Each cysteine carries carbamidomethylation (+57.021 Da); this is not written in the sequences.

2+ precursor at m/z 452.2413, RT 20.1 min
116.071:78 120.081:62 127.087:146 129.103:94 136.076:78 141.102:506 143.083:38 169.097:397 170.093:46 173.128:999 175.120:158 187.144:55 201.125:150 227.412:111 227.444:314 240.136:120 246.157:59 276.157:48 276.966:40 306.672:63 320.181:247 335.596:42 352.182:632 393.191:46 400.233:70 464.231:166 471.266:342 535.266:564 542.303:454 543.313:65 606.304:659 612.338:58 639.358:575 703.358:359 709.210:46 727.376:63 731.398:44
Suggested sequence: SLPAAAM[+15.9949]AR, 0.99
Calculated mass: 902.4644 Da; Precursor error: +4.0 ppm; Cleavages seen: 7 of 8; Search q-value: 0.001; Residues the ladder does not order: S1-L2
What each peak is: [(141.102, "internal PA-CO"), (143.083, "internal AA"), (169.097, "internal PA"), (173.128, "a2"), (175.120, "y1"), (201.125, "b2"), (240.136, "internal PAA"), (246.157, "y2"), (320.181, "y7-CH4SO++"), (352.182, "y7++"), (393.191, "y3"), (400.233, "y4-CH4SO"), (464.231, "y4"), (471.266, "y5-CH4SO"), (535.266, "y5"), (542.303, "y6-CH4SO"), (606.304, "y6"), (639.358, "y7-CH4SO"), (703.358, "y7")]

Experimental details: organism=Homo sapiens. Experimental condition: strain: HEK293T; material: cells; genotype: nuclear polyG-EGFP overexpression; treatment: transfection with polyG-EGFP plasmid; time: 48 hours post transfection; extract: purified sarcosyl-insoluble inclusion fraction. Proteins were proteolysed with trypsin. Spectra from timsTOF Pro, fragmentation method HCD.